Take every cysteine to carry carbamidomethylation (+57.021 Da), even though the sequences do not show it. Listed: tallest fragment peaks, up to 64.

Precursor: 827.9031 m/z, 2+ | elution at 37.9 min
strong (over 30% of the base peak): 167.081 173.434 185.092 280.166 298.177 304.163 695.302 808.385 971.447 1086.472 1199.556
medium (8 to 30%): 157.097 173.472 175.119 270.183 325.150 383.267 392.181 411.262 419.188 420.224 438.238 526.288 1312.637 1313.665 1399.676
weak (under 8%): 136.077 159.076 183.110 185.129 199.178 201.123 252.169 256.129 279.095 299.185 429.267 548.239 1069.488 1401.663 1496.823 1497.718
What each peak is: {"y1 +R": 175.119, "y2 +E": 304.163, "y3 +D": 419.188, "y5 +FE": 695.302, "y6 +L": 808.385, "y7 +Y": 971.447, "y8 +D": 1086.472, "y9 +I": 1199.556, "y10 +I": 1312.637, "y11 +S": 1399.676, "b2 +SA": 159.076, "b3 +P": 256.129, "b4-H2O": 325.150, "b5-H2O": 438.238, "internal PS-CO": 157.097, "internal PS-H2O": 167.081, "internal PS": 185.092, "internal SI": 201.123, "internal DY": 279.095, "internal PSI-H2O": 280.166, "internal PSI": 298.177, "internal IDY": 392.181, "internal PSII": 411.262, "internal PSIID": 526.288, "immonium Y": 136.077}
First choice: SAPSIIDYLFEDER (99%)
PTMs: none
Calculated mass: 1653.7886 Da
Precursor error: +1.8 ppm
Cleavages seen: 11 of 13
Protein's organism: Fusobacterium nucleatum
Observed mass: 1653.792 Da
Order not fixed by the main ion series: S1-A2, F10-E11

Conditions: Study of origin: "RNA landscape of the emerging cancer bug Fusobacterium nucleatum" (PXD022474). This one is from Fusobacterium nucleatum subsp. nucleatum ATCC 23726. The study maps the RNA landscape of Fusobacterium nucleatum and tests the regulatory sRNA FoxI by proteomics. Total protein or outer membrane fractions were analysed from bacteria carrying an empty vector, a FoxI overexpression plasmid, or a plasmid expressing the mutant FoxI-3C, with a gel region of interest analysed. The sample: strain: ATCC 23726. The proteins underwent trypsin digestion. Spectra were recorded on Orbitrap Fusion using HCD fragmentation.